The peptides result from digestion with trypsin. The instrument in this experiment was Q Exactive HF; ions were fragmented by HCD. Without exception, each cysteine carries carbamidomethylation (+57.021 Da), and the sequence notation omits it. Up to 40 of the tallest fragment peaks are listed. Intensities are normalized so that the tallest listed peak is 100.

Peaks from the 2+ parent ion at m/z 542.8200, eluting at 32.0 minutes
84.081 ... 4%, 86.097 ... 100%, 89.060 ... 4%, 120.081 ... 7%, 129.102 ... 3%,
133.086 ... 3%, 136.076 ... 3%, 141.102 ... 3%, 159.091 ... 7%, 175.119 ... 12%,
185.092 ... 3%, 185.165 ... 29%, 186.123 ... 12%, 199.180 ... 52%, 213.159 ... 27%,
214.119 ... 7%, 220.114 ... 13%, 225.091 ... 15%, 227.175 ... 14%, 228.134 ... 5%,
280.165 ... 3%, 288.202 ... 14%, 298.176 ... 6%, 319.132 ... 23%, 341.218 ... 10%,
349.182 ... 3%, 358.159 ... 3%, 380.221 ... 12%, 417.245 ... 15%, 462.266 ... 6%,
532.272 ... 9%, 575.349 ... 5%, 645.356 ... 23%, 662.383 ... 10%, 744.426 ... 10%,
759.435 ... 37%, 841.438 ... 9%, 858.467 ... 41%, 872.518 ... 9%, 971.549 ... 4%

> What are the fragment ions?
immonium L/I at 86.097; y1 at 175.119; internal-VI-CO at 185.165; internal-NV-CO at 186.123; a2 at 199.180; internal-VI at 213.159; internal-NV at 214.119; b2 at 227.175; internal-IN at 228.134; y2 at 288.202; b3 at 341.218; internal-IDE at 358.159; y3 at 417.245; y4 at 532.272; y5 at 645.356; y6 at 744.426; y7-NH3 at 841.438; y7 at 858.467; y8 at 971.549

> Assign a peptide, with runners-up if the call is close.
LINVIDELR (confidence 99%)

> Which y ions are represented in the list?
y1, y2, y3, y4, y5, y6, y7 and y8.

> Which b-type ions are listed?
b2 and b3.